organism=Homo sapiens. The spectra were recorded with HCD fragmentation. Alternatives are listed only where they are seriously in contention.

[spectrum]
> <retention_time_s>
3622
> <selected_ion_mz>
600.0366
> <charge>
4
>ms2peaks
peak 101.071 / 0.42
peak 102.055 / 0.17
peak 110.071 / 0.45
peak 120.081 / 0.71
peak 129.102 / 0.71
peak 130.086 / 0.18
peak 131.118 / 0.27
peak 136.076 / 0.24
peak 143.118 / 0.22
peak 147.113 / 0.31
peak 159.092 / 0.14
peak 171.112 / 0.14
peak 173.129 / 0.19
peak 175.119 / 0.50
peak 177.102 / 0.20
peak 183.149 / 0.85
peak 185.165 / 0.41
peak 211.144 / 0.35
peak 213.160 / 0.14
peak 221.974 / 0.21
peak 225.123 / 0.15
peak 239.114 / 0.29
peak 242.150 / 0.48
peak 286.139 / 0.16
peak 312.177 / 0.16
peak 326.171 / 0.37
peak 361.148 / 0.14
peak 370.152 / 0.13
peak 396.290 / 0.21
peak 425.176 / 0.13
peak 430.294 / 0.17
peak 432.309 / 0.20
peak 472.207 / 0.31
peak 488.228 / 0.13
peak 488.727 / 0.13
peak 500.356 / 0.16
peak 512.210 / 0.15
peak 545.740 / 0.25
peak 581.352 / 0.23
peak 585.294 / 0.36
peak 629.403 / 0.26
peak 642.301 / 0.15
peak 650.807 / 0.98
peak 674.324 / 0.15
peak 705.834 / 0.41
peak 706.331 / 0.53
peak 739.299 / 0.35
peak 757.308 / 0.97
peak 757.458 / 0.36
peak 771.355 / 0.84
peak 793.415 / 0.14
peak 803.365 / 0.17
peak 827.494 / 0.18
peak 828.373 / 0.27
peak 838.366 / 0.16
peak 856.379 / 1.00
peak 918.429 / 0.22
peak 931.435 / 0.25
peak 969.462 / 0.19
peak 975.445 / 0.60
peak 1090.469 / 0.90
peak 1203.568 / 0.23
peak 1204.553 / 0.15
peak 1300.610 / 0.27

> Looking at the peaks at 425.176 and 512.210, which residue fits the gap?
With a residue mass of 87.032, serine (S) matches the gap of 87.034.

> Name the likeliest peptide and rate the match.
THGESSTGVLQPLDGFGELC[Carbamidomethyl]HR, probability 0.99

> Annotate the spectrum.
101.07,Q immonium
102.06,E immonium
110.07,H immonium
120.08,F immonium
175.12,y1+
183.15,PL-CO internal
185.17,VL-CO internal
211.14,PL internal
213.16,VL internal
239.11,b2+
242.15,LQ internal
286.14,LDG internal
312.18,y2+
326.17,PLD internal
370.15,b8-H2O++
425.18,b4+
472.21,y3+
488.23,y8++
488.73,y8++ M+1
512.21,b5+
545.74,y9++
585.29,y4+
642.30,y11-NH3++
650.81,y11++
705.83,y12-H2O++
706.33,y12-NH3++
739.30,b8-H2O+
757.31,b8+
771.36,y6+
838.37,b9-H2O+
856.38,b9+
918.43,y7+
969.46,b10+
975.45,y8+
1090.47,y9+
1203.57,y10+
1300.61,y11+

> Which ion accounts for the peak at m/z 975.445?
m/z 975.445, ion y8+, the last 8 residues (GFGELCHR), charge 1+.

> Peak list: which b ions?
b2, b4, b5, b8, b9 and b10.

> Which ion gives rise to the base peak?
mz=856.379; ion=b9+; description=the first 9 residues (THGESSTGV), charge 1+

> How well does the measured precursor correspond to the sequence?
Theoretical m/z = 600.0368, thus error = -0.3 ppm.